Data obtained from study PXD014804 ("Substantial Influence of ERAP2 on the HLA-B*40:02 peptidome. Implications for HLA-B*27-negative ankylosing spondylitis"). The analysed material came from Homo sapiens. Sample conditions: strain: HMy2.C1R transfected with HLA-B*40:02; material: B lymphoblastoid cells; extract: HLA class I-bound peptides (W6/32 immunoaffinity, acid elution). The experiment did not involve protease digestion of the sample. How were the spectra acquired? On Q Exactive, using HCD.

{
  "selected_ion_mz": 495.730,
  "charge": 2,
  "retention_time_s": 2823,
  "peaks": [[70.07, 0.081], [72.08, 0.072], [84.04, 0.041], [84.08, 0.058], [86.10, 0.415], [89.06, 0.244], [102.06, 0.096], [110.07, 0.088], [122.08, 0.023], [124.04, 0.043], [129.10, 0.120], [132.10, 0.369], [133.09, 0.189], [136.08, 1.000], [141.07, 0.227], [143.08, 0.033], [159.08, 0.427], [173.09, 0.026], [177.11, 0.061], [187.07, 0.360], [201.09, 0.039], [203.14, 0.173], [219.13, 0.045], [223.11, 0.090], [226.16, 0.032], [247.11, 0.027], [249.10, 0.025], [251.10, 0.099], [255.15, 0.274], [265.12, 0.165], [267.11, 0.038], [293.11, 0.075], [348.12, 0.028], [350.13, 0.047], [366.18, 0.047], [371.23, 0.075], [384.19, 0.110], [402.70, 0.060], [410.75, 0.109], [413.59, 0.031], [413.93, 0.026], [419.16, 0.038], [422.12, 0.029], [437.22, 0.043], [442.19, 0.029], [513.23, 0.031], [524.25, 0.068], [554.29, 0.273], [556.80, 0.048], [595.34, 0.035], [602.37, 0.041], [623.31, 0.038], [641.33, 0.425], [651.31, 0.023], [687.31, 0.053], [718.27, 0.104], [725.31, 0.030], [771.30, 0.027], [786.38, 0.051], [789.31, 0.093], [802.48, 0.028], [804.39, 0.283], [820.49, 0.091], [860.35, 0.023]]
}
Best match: GEYSGIEHV
ID confidence: 99%
Modifications: none
Monoisotopic mass: 989.4454 Da
Cleavages seen: 5 of 8
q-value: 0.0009
Protein's organism: Homo sapiens
Observed mass: 989.445 Da
Residues whose order the peaks leave open: G1-E2, G5-I6, H8-V9
Annotated peaks: y2 = 255.15; y3 = 384.19; y5 = 554.29; y6 = 641.33; y7 = 804.39; y7^2+ = 402.70; b2 = 187.07; b3 = 350.13; y3-H2O = 366.18; y6-H2O = 623.31; y7-H2O = 786.38; b4-H2O = 419.16; a2 = 159.08; internal-YS-CO = 223.11; internal-EH-H2O = 249.10; internal-YS = 251.10; internal-EY-CO = 265.12; internal-EH = 267.11; internal-EY = 293.11; immonium V = 72.08; immonium E-H2O = 84.04; immonium L/I = 86.10; immonium E = 102.06; immonium H = 110.07; immonium Y = 136.08